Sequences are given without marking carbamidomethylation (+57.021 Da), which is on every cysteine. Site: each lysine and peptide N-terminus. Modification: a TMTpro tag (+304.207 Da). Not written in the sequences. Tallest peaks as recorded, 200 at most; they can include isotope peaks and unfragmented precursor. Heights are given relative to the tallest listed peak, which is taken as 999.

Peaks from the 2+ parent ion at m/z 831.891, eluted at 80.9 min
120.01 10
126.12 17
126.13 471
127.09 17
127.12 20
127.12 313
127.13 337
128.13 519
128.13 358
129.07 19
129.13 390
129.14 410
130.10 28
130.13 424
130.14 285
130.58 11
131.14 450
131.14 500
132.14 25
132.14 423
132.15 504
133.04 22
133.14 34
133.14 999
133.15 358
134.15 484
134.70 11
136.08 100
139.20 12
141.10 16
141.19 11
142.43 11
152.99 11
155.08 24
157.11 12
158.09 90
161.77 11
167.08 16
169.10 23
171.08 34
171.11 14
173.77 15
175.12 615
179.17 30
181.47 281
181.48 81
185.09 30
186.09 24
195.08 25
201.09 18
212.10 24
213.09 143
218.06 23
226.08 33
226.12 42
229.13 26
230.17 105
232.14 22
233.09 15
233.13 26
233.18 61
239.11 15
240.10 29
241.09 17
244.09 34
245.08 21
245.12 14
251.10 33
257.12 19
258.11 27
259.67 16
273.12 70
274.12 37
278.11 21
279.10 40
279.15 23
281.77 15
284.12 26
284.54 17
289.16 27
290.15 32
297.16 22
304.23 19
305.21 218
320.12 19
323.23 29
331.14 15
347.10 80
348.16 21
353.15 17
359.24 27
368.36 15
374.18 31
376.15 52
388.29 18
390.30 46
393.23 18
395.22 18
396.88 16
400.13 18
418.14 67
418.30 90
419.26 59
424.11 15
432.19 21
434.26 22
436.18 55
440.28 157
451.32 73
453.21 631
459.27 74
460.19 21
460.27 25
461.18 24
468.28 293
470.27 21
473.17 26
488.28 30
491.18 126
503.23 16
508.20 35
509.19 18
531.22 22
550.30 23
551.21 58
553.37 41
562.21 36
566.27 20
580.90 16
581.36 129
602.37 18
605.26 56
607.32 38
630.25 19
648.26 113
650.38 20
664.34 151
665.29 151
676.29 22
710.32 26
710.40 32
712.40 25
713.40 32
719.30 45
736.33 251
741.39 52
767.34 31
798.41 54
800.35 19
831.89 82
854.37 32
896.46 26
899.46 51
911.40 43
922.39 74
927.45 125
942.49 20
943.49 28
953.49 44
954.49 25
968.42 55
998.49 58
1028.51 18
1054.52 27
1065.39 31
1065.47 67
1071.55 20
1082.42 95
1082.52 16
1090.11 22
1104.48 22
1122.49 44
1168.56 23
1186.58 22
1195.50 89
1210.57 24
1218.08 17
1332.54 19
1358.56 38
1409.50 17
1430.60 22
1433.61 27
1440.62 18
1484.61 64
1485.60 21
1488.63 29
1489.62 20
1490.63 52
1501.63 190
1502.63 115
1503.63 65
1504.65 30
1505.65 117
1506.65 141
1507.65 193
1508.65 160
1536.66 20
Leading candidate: YICGEAPDYDR [very high]
PTMs: only the fixed ones | Elemental formula: C66[13C]7H108N16[15N]2O24S | Theoretical neutral mass: 1661.7680 Da | Backbone bonds with an ion: 9 of 10 | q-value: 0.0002 | Source protein: Glutathione S-transferase Mu 5 (Gstm5, P48774) | Position in protein: 36-46 | Order not fixed by the main ion series: P7-D8
What each peak is: 126.12 = reporter ion; 126.13 = reporter ion; 127.12 = reporter ion; 127.12 = reporter ion; 127.13 = reporter ion; 128.13 = reporter ion; 128.13 = reporter ion; 129.13 = reporter ion; 129.14 = reporter ion; 130.13 = reporter ion; 130.14 = reporter ion; 131.14 = reporter ion; 131.14 = reporter ion; 132.14 = reporter ion; 132.14 = reporter ion; 132.15 = reporter ion; 133.04 = imm. C(cam); 133.14 = reporter ion; 133.14 = reporter ion; 133.15 = reporter ion; 134.15 = reporter ion; 136.08 = imm. Y; 141.10 = int AP-CO; 157.11 = y1-H2O; 158.09 = y1-NH3; 169.10 = int AP; 175.12 = y1; 185.09 = int PD-CO; 201.09 = int EA; 213.09 = int PD; 218.06 = int CG; 240.10 = int GEA-H2O; 251.10 = int DY-CO; 258.11 = int GEA; 273.12 = y2-NH3; 274.12 = int IC; 279.10 = int DY; 284.12 = int APD; 290.15 = y2; 305.21 = intact tag; 331.14 = int ICG; 347.10 = int CGE; 376.15 = int PDY; 418.14 = int CGEA; 436.18 = y3-NH3; 440.28 = a1; 453.21 = y3; 460.19 = int ICGE; 468.28 = b1; 491.18 = int PDYD; 551.21 = y4-NH3; 553.37 = a2; 581.36 = b2; 648.26 = y5-NH3; 665.29 = y5; 713.40 = a3; 719.30 = y6-NH3; 736.33 = y6; 741.39 = b3; 798.41 = b4; 831.89 = precursor++; 899.46 = a5; 922.39 = y8; 927.45 = b5; 998.49 = b6; 1065.39 = y9-NH3; 1082.42 = y9; 1195.50 = y10; 1210.57 = b8
Likely interfering peptide: NMGGPYGGGNYGPGGSGGSGGYGGR/3 at m/z 832.04, with 232.14 = y2; 289.16 = y3; 550.30 = b2; 566.27 = y6; 607.32 = b3; 664.34 = b4; 710.32 = y8; 767.34 = y9; 854.37 = y10; 911.40 = y11; 968.42 = y12; 1065.47 = y13; 1122.49 = y14

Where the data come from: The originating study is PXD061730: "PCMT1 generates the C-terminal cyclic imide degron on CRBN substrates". The study's record names Homo sapiens and Mus musculus. Conditions of this sample: run type: fraction series; material: hippocampus; tmt channels: wild type and Crbn knockout mice (4 each); fraction: 10. Cleavage enzyme: trypsin. The fragmentation method was HCD, and the measurements were made on Orbitrap Eclipse.